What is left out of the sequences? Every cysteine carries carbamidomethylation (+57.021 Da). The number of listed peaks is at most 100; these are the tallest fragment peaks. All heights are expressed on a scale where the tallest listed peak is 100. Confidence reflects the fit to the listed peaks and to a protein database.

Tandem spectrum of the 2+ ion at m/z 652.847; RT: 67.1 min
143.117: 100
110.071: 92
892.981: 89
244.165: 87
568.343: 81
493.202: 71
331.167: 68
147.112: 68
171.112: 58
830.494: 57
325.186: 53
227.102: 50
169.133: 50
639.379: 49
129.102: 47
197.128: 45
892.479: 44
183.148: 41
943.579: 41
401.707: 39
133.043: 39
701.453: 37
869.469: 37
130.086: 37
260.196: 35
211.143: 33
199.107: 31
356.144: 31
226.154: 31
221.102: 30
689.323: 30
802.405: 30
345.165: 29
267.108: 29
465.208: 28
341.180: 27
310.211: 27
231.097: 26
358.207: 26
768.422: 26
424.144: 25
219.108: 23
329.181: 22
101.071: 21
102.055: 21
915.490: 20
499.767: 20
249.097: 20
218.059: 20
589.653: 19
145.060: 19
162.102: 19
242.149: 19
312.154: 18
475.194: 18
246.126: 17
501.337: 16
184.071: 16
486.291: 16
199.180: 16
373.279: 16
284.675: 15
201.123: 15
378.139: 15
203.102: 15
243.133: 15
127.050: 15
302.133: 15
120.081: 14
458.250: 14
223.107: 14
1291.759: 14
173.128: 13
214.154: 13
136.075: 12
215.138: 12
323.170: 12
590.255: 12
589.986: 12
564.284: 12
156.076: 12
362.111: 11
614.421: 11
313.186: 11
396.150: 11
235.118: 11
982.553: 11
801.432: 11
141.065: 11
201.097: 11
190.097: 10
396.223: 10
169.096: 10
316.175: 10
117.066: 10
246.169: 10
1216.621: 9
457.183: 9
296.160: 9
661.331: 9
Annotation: 147.11 = y1 +K, 260.20 = y2 +I, 373.28 = y3 +I, 501.34 = y4 +Q, 614.42 = y5 +I, 701.45 = y6 +S, 830.49 = y7 +E, 943.58 = y8 +L, 145.06 = b2 +GS, 362.11 = b4 +GC, 475.19 = b5 +L, 129.10 = y1-H2O, 130.09 = y1-NH3, 127.05 = b2-H2O, 184.07 = b3-H2O, 457.18 = b5-H2O, 117.07 = a2, 101.07 = Q immonium, 102.06 = E immonium, 133.04 = C(cam) immonium
Ranked matches:
#1 GSGCLESIQIIK 0.99
Modifications: only the fixed ones; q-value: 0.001; Taxon: Brugia malayi; Order not fixed by the main ion series: G1-S2, G3-C4

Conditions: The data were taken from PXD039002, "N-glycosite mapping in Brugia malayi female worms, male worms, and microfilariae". Derived from Brugia malayi. Proteins were proteolysed with trypsin. Instrument and fragmentation method: Q Exactive, HCD.